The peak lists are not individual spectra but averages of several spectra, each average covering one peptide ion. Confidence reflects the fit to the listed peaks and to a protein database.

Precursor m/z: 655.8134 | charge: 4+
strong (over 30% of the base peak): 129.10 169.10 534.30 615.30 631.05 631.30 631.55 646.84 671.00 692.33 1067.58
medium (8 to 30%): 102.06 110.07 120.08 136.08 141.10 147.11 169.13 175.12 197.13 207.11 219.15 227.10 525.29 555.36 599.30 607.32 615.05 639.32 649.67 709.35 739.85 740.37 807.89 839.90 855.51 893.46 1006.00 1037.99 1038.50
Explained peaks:
- 175.12: y1
- 739.85: y12^2
- 839.90: y14^2
- 1037.99: y18^2
- 692.33: y18^3
- 631.05: y22^4
- 197.13: b2
- 807.89: y14-64^2
- 1006.00: y18-64^2
- 631.30: b12-18^2
- 169.13: a2
- 102.06: immonium E
- 110.07: immonium H
- 136.08: immonium Y
- 1038.50: y18^2+i
Potential peptides: {"VPAYDPEAVAEHAIGM[+15.9949]M[+15.9949]M[+15.9949]TLNRR": "possible, 60%"}

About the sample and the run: The material is from Escherichia coli. Precursor fragmentation: HCD.